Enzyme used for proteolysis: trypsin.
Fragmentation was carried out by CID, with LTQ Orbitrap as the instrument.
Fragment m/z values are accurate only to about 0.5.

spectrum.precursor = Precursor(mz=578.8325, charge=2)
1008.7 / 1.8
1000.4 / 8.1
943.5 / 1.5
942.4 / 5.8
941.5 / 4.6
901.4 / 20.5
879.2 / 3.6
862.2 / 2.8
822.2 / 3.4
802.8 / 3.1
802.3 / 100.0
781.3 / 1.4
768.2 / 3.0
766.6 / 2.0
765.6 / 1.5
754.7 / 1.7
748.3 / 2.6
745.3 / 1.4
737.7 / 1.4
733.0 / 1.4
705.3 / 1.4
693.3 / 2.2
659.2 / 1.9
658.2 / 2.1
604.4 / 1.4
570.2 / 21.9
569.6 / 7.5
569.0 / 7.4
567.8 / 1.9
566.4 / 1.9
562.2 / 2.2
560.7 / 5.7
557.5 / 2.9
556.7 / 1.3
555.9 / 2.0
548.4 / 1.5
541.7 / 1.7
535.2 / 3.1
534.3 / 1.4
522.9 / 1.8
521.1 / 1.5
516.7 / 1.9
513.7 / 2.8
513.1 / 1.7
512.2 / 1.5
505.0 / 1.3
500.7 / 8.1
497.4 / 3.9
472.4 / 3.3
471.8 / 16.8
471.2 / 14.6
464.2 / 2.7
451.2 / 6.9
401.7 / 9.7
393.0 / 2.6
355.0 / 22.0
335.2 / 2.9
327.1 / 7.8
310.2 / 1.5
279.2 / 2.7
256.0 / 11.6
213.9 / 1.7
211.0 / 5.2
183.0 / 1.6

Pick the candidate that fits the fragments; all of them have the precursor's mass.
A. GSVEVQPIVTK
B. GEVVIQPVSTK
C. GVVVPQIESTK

Choice C (GVVVPQIESTK). Tally of matched b and y ions: 4 for A, 3 for B and 13 for C.

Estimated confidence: 0.99
Fragment ions:
335.2	y3
464.2	y4
802.3	y7
401.7	y7^2
901.4	y8
451.2	y8^2
1000.4	y9
500.7	y9^2
256.0	b3
355.0	b4
693.3	b7
822.2	b8
562.2	b6-H2O
327.1	a4
569.6	precursor-H2O^2